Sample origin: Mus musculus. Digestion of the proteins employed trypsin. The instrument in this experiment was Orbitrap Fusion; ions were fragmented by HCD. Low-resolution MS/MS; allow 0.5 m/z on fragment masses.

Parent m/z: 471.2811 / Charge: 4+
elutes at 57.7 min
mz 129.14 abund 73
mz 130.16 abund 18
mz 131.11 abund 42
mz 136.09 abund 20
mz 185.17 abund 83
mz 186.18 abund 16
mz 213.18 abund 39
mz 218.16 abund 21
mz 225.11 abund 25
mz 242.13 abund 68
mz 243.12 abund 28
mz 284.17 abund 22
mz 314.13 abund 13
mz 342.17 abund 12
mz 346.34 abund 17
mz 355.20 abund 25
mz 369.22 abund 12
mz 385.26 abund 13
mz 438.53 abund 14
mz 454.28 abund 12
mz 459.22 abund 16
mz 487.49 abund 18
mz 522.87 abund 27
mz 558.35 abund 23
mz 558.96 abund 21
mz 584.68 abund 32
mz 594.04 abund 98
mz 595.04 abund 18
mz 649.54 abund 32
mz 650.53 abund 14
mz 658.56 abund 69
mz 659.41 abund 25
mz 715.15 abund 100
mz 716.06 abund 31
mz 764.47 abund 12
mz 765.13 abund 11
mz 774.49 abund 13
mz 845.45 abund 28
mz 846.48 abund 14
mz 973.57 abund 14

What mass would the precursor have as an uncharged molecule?
1881.095 Da, calculated as (m/z − 1.00728) × 4.

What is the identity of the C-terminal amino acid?
Lysine, K.

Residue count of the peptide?
Peptide length = 18 residues.

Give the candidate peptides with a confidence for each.
LQLVLEAAAKADEALKAK - confident, 99%

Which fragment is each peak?
129.14,y1-H2O
218.16,y2
225.11,b2-NH3
242.13,b2
284.17,b5++
346.34,y3
355.20,b3
454.28,b4
459.22,y4
487.49,y9++
522.87,y10++
558.35,y11++
594.04,y12++
649.54,y13-H2O++
658.56,y13++
659.41,y6
715.15,y14++
764.47,y15++
774.49,y7
845.45,y8
846.48,y8 M+1
973.57,y9

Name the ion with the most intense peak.
At m/z 715.15: y14++, corresponding to the last 14 residues (LEAAAKADEALKAK), charge 2+.

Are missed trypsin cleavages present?
n = 2; after K10 and K16.

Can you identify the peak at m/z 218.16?
m/z 218.16 corresponds to y2, i.e. the last 2 residues (AK), charge 1+.

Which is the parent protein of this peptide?
Serine/Arginine-related protein 53 (Rsrc1, Q9DBU6), residues 187 to 204.